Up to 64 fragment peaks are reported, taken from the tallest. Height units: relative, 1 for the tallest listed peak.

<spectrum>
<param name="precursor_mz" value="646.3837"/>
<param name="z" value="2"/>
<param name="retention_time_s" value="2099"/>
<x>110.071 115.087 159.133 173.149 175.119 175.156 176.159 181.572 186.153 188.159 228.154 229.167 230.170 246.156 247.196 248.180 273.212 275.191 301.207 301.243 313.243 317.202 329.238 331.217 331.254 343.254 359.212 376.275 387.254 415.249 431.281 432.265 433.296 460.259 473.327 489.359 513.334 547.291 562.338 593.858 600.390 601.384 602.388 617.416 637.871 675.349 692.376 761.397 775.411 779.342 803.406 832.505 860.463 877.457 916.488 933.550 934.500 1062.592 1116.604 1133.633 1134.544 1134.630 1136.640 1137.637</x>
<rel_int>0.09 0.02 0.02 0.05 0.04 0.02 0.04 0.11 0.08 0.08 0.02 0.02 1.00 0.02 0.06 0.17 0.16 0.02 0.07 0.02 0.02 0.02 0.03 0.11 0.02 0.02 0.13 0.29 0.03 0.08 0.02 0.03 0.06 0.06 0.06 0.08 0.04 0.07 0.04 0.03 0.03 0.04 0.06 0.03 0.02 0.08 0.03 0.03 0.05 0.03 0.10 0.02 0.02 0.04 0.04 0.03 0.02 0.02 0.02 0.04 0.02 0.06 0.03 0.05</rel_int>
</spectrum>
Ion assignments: y1 (376.275) | y2 (489.359) | y3 (617.416) | y5 (832.505) | y6 (933.550) | b1 (359.212) | b2 (460.259) | b3 (547.291) | b4 (675.349) | b5 (803.406) | b6 (916.488) | y3-NH3 (600.390) | a1 (331.217) | a2 (432.265) | a5 (775.411) | p-NH3++ (637.871) | intact tag (230.170)
Peptide: [+229.1629]-ETSQQLK[+229.1629]
Probability correct: 95%
PTMs: a TMT 6/10/11-plex tag on the N-terminus and a TMT 6/10/11-plex tag on K7
Monoisotopic mass: 1290.7549 Da
Backbone bonds with an ion: 6 of 6
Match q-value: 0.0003
Precursor neutral mass: 1290.753 Da
Order taken from the database: none

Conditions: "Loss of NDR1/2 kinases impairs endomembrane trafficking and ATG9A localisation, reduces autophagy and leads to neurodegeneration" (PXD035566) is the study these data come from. The sample derives from Mus musculus. The sample: strain: C57BL/6J background; material: hippocampus; time: postnatal day 20; extract: total proteome (phospho-enrichment flow-through), high-pH reversed-phase fraction; tmt mix: 5 control and 5 Ndr1/2 double knockout hippocampi; fraction: high-pH fraction 4. Proteins were subjected to digestion with trypsin. MS instrument: Orbitrap Eclipse | fragmentation: HCD.